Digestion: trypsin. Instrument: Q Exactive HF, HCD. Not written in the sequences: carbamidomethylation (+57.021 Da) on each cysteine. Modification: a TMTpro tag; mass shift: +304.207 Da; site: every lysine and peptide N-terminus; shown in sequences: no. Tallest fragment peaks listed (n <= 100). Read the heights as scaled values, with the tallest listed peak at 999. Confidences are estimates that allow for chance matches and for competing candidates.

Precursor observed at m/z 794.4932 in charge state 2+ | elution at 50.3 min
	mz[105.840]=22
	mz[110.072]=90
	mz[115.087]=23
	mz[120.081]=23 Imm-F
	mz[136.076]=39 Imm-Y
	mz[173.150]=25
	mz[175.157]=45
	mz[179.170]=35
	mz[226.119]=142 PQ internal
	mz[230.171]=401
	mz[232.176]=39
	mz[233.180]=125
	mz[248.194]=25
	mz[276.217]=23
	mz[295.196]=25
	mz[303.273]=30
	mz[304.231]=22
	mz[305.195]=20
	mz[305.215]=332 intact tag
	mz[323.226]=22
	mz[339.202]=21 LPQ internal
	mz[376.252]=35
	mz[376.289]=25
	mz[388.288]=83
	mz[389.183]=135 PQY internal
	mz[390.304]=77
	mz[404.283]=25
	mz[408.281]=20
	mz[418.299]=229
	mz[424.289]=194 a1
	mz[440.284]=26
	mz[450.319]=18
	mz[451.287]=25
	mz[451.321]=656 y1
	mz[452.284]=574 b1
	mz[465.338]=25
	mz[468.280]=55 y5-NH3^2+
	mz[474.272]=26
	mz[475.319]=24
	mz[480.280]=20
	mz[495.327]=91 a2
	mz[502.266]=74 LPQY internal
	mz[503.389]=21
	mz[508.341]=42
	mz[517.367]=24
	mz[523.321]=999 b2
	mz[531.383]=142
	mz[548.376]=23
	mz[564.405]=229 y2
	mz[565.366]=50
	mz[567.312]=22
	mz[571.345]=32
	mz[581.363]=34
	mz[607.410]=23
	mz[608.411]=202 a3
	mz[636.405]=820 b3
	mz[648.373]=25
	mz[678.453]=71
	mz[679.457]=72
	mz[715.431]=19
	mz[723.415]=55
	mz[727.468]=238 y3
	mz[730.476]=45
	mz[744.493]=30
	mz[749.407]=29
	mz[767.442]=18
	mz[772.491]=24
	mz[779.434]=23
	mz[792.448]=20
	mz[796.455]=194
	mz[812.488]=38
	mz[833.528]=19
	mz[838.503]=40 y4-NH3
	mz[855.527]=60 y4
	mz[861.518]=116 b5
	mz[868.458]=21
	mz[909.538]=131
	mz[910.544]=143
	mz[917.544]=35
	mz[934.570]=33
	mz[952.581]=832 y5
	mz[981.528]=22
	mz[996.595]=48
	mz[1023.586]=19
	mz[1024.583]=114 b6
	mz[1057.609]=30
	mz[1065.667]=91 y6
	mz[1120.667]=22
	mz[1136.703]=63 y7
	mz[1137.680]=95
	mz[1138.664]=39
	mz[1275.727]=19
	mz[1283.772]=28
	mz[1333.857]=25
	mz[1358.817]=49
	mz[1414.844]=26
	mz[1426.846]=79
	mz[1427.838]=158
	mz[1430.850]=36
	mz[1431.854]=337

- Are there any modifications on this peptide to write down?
  Nope.

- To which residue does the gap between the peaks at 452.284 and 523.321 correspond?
  The residue matching the gap of 71.037 is alanine (A), residue mass 71.037.

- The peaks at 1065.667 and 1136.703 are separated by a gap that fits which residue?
  They sit 71.036 apart, and that matches alanine (A) (residue mass 71.037).

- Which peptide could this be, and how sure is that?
  FALPQYLK
Certainty: secure
Lower-ranked matches: none

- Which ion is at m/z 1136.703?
  That's y7 at m/z 1136.703, in other words the last 7 residues (ALPQYLK), charge 1+.

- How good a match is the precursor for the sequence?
  Against the calculated m/z of 794.4913, the error is +2.3 ppm.

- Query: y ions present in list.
  y1, y2, y3, y4, y5, y6 and y7.

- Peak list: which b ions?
  b1, b2, b3, b5 and b6.